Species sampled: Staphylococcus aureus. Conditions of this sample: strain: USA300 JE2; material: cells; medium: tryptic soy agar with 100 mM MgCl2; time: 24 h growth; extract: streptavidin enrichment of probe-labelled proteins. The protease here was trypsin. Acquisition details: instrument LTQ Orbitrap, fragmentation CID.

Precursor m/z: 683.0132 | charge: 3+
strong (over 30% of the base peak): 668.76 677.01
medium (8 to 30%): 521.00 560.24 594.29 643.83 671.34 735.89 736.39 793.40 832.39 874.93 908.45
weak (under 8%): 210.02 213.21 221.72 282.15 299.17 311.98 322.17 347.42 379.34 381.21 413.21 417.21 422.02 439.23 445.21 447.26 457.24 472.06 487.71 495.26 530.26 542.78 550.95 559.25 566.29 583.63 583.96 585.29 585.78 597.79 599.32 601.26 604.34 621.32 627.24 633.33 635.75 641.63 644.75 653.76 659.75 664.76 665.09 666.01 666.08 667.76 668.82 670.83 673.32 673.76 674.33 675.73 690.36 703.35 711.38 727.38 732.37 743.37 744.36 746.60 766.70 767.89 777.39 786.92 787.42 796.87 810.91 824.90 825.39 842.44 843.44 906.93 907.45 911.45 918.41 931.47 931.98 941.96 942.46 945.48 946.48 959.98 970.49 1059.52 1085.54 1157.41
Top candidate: QGIYDIAVQNIEHANYAK
ID confidence: firm
Modified residues: none | Monoisotopic mass: 2046.0171 Da | Precursor error: +0.3 ppm | Explained intensity: 66% | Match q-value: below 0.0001 | Protein: Probable glycine dehydrogenase (decarboxylating) subunit 1 (gcvPA, P64217) | Location: 350-367 | Neutral mass: 2046.018 Da
Fragment matches: 282.15: b3-NH3, 299.17: b3, 381.21: y3, 413.21: internal AVQN, 445.21: b4-NH3, 495.26: y4, 530.26: y9++, 559.25: b5-H2O, 560.24: b5-NH3, 566.29: y5, 583.63: y15+++, 583.96: y15+++ isotope, 585.29: y10-H2O++, 585.78: y10-NH3++, 594.29: y10++, 621.32: y16+++, 643.83: y11++, 670.83: y12-NH3++, 673.32: b6-NH3, 677.01: precursor-H2O+++, 703.35: y6, 727.38: y13-NH3++, 732.37: b13-H2O++, 735.89: y13++, 736.39: y13++ isotope, 743.37: b7-H2O, 744.36: b7-NH3, 767.89: b14-H2O++, 793.40: y14++, 824.90: b15-H2O++, 825.39: b15-NH3++, 832.39: y7, 842.44: b8-H2O, 874.93: y15++, 906.93: b16-NH3++, 931.47: y16++, 931.98: y16++ isotope, 941.96: b17-H2O++, 942.46: b17-H2O++ isotope, 945.48: y8, 946.48: y8 isotope, 959.98: y17++, 970.49: b9-H2O, 1059.52: y9